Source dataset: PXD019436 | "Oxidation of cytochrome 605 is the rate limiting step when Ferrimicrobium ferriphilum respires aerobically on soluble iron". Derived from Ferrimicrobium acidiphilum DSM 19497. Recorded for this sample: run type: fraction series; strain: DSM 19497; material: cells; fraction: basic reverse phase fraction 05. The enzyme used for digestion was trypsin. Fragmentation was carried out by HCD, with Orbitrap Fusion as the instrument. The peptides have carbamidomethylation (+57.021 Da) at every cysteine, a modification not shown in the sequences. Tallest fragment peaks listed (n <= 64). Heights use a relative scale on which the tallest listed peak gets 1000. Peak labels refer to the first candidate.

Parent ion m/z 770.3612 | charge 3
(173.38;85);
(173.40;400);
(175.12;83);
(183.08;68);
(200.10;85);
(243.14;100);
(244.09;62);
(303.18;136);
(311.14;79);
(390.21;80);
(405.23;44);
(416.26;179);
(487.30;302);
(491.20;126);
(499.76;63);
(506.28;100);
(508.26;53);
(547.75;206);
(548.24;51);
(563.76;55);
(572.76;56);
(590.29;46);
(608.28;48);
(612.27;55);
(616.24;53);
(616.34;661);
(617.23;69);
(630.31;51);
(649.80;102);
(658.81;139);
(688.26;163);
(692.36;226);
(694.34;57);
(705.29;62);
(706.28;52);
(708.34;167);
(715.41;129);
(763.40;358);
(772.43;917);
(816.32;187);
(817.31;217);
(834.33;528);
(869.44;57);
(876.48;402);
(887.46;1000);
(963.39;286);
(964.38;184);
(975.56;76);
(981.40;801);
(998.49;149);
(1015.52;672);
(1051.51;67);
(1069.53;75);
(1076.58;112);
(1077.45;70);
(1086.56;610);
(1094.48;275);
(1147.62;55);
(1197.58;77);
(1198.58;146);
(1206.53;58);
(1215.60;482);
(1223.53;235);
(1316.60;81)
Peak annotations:
| m/z | ion |
|---|---|
| 175.12 | y1 +R |
| 303.18 | y2 +Q |
| 416.26 | y3 +L |
| 487.30 | y4 +A |
| 616.34 | y5 +E |
| 715.41 | y6 +V |
| 772.43 | y7 +G |
| 887.46 | y8 +D |
| 1015.52 | y9 +Q |
| 1086.56 | y10 +A |
| 1215.60 | y11 +E |
| 200.10 | b2 +QA |
| 705.29 | b7 |
| 834.33 | b8 +E |
| 981.40 | b9 +F |
| 1094.48 | b10 +I |
| 1223.53 | b11 +E |
| 998.49 | y9-NH3 |
| 1069.53 | y10-NH3 |
| 1197.58 | y11-H2O |
| 1198.58 | y11-NH3 |
| 183.08 | b2-NH3 |
| 616.24 | b6-H2O |
| 617.23 | b6-NH3 |
| 688.26 | b7-NH3 |
| 816.32 | b8-H2O |
| 817.31 | b8-NH3 |
| 963.39 | b9-H2O |
| 964.38 | b9-NH3 |
| 1077.45 | b10-NH3 |
| 243.14 | int. IE |
| 244.09 | int. QD |
| 390.21 | int. EFI |
Leading candidate: QAGFDDAEFIEAQDGVEALQR
Est. probability: 99%
PTMs: none
Mass error: +0.4 ppm
Matched intensity: 72%
Bonds covered: 15 of 20
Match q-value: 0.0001